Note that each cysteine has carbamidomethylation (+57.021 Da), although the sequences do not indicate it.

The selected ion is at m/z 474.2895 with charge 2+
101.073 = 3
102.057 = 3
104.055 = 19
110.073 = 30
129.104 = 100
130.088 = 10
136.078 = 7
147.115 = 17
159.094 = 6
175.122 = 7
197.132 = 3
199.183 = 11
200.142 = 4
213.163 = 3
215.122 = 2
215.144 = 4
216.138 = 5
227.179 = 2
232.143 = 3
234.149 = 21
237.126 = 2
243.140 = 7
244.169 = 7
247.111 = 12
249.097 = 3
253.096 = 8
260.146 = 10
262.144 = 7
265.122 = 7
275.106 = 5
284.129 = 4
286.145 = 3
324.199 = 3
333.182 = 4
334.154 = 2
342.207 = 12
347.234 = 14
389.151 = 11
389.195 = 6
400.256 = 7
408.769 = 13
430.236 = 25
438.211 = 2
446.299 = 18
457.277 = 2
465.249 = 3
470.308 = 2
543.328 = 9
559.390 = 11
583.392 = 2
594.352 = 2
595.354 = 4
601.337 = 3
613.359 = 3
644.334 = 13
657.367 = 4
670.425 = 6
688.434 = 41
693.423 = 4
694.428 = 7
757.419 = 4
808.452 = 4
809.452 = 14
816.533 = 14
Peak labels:
147.115: y1 +K
234.149: y2 +S
347.234: y3 +L
559.390: y5 +IV
688.434: y6 +E
816.533: y7 +K
408.769: y7++
260.146: b2 +MK
389.195: b3 +E
129.104: y1-H2O
130.088: y1-NH3
216.138: y2-H2O
215.144: y4-NH3++
670.425: y6-H2O
400.256: y7-NH3++
324.199: EIV-H2O internal
342.207: EIV internal
470.308: KEIV internal
102.057: immonium E
104.055: immonium M
Call: MKEIVLSK (confident)
Mods: none; Chemical formula: C42H78N10O12S; Error: +13.0 ppm; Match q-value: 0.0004

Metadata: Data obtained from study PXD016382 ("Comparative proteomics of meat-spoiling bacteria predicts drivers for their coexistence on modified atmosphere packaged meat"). Conditions of this sample: material: bacterial cells; medium: meat simulation medium; time: exponential growth phase. Peptides were produced with trypsin as the protease. Instrument: Q Exactive HF-X (fragmentation by HCD).